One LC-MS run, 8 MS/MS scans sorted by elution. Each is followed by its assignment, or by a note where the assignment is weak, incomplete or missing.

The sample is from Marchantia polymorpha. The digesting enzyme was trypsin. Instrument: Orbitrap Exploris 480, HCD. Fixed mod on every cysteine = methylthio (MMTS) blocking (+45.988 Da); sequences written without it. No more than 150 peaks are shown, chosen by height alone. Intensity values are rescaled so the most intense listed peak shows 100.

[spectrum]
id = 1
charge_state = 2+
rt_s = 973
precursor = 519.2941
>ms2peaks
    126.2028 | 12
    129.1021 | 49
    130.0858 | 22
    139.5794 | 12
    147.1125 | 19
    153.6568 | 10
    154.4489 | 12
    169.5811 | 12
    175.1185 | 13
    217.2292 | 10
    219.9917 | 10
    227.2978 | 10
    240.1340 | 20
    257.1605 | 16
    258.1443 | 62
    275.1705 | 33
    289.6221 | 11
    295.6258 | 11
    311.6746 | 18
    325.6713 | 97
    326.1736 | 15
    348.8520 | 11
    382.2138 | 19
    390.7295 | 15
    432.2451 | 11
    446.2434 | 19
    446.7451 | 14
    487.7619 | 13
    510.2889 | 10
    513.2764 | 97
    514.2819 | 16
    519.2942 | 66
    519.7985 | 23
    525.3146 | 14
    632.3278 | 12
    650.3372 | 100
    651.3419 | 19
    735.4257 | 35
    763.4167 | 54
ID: RQLDHLQK
Match probability: 70%
Peak annotations: 129.1021 (y1-H2O+) | 130.0858 (y1-NH3+) | 147.1125 (y1+) | 257.1605 (y2-H2O+) | 258.1443 (y2-NH3+) | 275.1705 (y2+) | 325.6713 (b5++) | 326.1736 (b5++ M+1) | 382.2138 (b6++) | 446.2434 (b7++) | 446.7451 (b7++ M+1) | 510.2889 (p-H2O++) | 513.2764 (b4+) | 514.2819 (b4+ M+1) | 519.2942 (p++) | 519.7985 (p++ M+1) | 525.3146 (y4+) | 632.3278 (b5-H2O+) | 650.3372 (b5+) | 651.3419 (b5+ M+1) | 735.4257 (a6+) | 763.4167 (b6+)

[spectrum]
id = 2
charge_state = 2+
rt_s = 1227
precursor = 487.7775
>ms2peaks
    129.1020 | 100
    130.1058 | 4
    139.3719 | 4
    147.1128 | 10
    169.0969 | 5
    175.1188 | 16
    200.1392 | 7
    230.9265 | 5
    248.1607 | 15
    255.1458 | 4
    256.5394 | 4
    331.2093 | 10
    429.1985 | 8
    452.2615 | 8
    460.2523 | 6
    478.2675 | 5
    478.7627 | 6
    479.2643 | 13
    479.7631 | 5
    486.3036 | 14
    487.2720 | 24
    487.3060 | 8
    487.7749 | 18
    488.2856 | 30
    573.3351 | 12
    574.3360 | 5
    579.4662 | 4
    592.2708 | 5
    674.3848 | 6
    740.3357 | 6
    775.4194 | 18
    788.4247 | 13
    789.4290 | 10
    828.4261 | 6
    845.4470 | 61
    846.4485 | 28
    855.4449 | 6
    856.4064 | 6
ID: not identified

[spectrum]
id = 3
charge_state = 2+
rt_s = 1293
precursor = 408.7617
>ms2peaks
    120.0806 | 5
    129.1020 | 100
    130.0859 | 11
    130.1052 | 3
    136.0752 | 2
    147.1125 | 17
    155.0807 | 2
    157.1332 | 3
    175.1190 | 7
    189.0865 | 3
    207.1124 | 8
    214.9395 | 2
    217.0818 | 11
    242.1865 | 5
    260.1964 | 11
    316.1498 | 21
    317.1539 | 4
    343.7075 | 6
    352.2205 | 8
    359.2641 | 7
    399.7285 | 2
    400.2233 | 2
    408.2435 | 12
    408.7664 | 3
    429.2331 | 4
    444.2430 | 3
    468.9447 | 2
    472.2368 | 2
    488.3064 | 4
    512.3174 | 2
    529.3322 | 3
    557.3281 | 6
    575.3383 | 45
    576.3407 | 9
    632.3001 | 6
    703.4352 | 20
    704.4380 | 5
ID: LKSEVLK
Match probability: 98%
Matched intensity: 83%
Peak annotations: 129.1020 (y1-H2O+) | 130.0859 (y1-NH3+) | 130.1052 (y1-H2O+ M+1) | 147.1125 (y1+) | 189.0865 (SE-CO internal) | 217.0818 (SE internal) | 242.1865 (b2+) | 260.1964 (y2+) | 316.1498 (SEV internal) | 317.1539 (SEV internal M+1) | 343.7075 (y6-NH3++) | 352.2205 (y6++) | 359.2641 (y3+) | 429.2331 (SEVL internal) | 444.2430 (KSEV internal) | 488.3064 (y4+) | 529.3322 (a5+) | 557.3281 (b5+) | 575.3383 (y5+) | 576.3407 (y5+ M+1) | 703.4352 (y6+) | 704.4380 (y6+ M+1)

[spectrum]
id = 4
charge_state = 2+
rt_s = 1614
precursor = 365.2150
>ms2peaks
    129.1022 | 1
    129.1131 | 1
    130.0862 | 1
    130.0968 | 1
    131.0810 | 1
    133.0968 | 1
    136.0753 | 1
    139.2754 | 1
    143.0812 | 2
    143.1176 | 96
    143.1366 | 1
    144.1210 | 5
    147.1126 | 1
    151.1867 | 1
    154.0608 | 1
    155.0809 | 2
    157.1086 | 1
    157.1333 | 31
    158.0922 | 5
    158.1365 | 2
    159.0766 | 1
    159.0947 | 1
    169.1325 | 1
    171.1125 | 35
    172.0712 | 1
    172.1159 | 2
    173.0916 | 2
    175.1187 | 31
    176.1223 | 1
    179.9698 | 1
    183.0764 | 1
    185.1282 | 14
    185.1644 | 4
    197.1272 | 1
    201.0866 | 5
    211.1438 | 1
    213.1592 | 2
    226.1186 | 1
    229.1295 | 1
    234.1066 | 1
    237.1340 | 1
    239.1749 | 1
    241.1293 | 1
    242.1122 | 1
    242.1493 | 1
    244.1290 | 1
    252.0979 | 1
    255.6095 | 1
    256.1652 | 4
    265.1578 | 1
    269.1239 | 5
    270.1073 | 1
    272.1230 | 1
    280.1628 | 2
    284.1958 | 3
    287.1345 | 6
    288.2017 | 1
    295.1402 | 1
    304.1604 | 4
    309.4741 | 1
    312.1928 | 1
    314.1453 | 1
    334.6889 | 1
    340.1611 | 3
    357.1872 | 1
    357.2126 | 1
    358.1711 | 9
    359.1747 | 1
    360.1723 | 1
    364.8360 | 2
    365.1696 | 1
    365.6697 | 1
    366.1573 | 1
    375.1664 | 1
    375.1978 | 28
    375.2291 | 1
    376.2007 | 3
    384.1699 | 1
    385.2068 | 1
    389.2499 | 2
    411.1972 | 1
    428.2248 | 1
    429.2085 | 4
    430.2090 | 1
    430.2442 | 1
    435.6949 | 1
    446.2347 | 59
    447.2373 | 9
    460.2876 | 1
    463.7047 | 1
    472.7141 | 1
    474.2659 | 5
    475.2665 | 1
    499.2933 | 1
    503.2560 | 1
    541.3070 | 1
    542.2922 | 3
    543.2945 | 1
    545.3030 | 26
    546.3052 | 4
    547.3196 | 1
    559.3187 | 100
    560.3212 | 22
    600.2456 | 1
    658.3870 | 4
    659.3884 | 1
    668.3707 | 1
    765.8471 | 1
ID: AIAVAER
Match probability: 95%
Matched intensity: 31%
Peak annotations: 129.1131 (Imm-R) | 157.1086 (y1-H2O+) | 157.1333 (a2+) | 158.0922 (y1-NH3+) | 158.1365 (a2+ M+1) | 159.0947 (y1-NH3+ M+1) | 175.1187 (y1+) | 176.1223 (y1+ M+1) | 185.1282 (b2+) | 242.1493 (AVA internal) | 256.1652 (b3+) | 284.1958 (IAV internal) | 287.1345 (y2-NH3+) | 304.1604 (y2+) | 357.1872 (y3-H2O+) | 358.1711 (y3-NH3+) | 359.1747 (y3-NH3+ M+1) | 375.1978 (y3+) | 376.2007 (y3+ M+1) | 474.2659 (y4+) | 475.2665 (y4+ M+1) | 545.3030 (y5+) | 546.3052 (y5+ M+1) | 658.3870 (y6+) | 659.3884 (y6+ M+1)

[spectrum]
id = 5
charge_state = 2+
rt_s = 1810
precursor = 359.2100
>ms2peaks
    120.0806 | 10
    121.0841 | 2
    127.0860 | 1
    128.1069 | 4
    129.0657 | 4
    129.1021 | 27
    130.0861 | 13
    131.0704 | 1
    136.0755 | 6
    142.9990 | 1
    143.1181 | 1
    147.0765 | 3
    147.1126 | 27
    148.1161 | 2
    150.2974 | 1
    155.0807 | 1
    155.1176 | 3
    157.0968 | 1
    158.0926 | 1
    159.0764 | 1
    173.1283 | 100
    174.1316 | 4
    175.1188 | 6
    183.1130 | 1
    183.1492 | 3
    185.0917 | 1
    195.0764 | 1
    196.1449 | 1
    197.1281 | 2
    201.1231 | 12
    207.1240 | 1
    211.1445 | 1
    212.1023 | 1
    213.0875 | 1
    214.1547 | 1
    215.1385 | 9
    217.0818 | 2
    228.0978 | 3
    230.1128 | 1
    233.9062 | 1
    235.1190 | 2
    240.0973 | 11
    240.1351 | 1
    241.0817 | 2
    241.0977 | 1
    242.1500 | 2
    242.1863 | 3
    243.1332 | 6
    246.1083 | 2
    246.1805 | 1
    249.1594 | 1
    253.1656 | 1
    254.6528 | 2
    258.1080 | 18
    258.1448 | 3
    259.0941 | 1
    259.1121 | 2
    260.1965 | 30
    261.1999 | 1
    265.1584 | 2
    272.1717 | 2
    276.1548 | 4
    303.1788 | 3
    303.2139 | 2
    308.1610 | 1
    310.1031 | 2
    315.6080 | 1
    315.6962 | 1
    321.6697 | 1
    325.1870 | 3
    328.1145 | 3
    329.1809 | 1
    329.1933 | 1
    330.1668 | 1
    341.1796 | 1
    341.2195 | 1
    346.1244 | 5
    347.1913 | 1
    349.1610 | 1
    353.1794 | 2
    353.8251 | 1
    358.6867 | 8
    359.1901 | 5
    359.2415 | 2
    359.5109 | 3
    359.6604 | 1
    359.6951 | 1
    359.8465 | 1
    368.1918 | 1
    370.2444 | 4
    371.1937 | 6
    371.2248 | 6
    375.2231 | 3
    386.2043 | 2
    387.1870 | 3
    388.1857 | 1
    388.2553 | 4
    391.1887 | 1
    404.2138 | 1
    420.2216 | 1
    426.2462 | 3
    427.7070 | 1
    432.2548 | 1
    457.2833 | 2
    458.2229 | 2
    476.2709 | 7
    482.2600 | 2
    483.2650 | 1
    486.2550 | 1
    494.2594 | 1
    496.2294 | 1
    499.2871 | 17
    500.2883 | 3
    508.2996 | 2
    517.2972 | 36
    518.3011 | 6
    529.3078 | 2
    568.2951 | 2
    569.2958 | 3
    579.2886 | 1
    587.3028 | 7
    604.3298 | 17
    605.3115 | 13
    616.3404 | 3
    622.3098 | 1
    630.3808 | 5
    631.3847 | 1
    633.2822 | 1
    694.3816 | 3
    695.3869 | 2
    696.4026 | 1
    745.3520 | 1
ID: SLEGAIK
Match probability: 85%
Matched intensity: 63%
Peak annotations: 129.0657 (GA internal) | 129.1021 (y1-H2O+) | 130.0861 (y1-NH3+) | 147.1126 (y1+) | 148.1161 (y1+ M+1) | 173.1283 (a2+) | 174.1316 (a2+ M+1) | 183.1130 (b2-H2O+) | 201.1231 (b2+) | 215.1385 (LE-CO internal) | 240.0973 (EGA-H2O internal) | 242.1500 (GAI internal) | 242.1863 (y2-H2O+) | 243.1332 (LE internal) | 258.1080 (EGA internal) | 259.1121 (EGA internal M+1) | 260.1965 (y2+) | 261.1999 (y2+ M+1) | 315.6962 (y6++) | 330.1668 (b3+) | 359.1901 (a4+) | 370.2444 (y4-H2O+) | 371.1937 (LEGA internal) | 371.2248 (y4-NH3+) | 387.1870 (b4+) | 388.2553 (y4+) | 458.2229 (b5+) | 499.2871 (y5-H2O+) | 500.2883 (y5-H2O+ M+1) | 517.2972 (y5+) | 518.3011 (y5+ M+1) | 630.3808 (y6+) | 631.3847 (y6+ M+1)

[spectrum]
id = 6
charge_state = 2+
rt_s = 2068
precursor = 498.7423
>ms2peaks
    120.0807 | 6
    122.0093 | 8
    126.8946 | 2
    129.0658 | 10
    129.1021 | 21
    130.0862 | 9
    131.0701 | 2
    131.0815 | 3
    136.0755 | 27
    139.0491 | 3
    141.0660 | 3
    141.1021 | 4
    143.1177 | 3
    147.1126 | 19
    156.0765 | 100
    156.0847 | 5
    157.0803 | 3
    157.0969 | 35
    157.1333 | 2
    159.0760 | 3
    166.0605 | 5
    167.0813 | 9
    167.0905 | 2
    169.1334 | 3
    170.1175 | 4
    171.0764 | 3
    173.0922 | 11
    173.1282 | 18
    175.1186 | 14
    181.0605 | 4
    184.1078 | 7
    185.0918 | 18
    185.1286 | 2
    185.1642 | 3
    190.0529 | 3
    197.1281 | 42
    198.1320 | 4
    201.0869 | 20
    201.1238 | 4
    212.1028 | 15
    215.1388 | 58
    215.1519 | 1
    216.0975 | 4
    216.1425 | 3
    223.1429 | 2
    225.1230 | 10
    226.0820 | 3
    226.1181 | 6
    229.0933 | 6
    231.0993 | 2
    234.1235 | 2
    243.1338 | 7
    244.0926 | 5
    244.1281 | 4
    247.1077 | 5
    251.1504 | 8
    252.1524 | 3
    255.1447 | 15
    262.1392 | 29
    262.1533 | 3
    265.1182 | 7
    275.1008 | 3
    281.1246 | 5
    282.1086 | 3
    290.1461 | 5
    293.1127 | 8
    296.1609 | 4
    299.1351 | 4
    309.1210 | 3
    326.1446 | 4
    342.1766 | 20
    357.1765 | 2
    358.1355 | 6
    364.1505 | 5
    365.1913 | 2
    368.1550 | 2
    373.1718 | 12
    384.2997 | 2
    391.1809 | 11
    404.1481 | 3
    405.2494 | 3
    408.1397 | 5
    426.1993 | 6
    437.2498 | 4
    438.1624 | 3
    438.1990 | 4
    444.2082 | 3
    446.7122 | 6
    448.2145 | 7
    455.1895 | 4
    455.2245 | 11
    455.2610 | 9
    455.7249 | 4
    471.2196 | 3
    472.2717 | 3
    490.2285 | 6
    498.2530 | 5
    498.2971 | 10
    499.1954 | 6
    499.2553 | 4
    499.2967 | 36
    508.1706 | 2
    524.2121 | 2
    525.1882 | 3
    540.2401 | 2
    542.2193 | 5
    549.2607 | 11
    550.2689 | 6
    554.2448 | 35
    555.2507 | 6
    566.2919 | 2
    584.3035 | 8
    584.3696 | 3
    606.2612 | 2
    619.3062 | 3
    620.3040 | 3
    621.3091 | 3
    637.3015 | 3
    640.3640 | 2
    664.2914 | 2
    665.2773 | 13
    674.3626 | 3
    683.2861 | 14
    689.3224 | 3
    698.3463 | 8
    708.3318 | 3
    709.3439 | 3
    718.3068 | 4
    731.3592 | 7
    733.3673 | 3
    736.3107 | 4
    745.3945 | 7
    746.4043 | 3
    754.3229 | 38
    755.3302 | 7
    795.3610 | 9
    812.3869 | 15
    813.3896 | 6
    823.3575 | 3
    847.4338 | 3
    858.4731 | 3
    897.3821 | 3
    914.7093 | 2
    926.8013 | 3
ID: unassigned

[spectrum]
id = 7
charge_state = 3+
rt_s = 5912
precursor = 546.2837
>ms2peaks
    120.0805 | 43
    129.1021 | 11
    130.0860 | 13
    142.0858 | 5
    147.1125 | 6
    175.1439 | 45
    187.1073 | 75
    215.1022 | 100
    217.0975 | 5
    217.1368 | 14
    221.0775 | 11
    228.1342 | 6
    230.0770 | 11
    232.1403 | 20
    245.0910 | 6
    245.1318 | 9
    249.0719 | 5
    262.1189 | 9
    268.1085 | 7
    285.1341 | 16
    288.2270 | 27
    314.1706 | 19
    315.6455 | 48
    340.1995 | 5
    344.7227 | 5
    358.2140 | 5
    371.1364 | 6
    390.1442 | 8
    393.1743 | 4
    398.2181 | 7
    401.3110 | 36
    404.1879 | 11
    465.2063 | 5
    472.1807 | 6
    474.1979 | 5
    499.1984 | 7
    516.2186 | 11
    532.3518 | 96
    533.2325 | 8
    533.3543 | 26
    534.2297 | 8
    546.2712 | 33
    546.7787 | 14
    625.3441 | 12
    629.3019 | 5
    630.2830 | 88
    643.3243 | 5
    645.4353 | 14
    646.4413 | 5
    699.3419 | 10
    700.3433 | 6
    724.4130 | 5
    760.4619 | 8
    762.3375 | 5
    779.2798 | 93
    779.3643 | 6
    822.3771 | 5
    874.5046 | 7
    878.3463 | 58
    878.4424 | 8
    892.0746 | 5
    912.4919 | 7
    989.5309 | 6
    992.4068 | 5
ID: no peptide assigned

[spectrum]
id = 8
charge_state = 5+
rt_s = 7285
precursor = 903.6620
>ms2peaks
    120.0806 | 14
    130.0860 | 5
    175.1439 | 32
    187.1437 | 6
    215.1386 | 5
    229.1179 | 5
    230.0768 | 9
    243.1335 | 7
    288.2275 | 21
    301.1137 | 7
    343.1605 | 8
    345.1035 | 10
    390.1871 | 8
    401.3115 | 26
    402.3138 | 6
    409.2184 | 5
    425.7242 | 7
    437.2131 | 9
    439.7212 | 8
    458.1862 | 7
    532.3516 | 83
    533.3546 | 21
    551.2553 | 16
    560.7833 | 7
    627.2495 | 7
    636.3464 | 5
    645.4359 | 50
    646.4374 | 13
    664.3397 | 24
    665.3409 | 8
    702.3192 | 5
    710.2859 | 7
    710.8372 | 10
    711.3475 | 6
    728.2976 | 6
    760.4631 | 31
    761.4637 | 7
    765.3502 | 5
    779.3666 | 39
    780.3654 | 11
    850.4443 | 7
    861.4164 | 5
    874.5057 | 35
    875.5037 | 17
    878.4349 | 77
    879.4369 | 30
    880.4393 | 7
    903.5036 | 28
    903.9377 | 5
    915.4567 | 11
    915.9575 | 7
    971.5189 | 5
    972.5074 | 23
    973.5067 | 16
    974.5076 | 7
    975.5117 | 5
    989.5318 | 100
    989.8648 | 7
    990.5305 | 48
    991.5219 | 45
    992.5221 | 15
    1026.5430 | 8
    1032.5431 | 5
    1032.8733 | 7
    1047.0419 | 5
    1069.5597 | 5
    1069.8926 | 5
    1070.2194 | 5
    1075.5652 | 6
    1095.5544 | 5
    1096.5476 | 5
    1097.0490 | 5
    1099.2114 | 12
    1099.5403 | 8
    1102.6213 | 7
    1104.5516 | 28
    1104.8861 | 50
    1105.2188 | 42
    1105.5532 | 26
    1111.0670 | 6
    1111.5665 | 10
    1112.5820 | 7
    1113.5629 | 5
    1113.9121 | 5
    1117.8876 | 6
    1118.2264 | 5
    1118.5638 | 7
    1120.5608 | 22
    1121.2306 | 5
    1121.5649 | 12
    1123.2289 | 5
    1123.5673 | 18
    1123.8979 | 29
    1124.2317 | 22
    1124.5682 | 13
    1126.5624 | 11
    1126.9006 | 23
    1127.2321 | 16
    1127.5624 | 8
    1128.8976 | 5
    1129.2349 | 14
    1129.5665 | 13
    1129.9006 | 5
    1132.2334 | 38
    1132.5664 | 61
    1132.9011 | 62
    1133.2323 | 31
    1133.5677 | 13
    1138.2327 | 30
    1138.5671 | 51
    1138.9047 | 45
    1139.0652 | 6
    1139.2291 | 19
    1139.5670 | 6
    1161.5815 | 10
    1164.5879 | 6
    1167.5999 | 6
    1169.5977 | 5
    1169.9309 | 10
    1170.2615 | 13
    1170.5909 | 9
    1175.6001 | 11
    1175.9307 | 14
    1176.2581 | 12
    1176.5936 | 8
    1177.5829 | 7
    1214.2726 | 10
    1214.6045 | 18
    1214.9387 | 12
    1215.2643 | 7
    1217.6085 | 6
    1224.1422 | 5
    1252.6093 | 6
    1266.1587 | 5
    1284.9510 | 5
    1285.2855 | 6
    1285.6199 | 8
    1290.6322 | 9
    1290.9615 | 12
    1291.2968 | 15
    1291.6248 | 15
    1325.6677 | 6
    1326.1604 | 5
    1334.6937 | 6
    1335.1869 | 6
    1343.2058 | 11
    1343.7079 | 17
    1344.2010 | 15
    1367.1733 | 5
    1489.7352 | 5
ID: no reliable match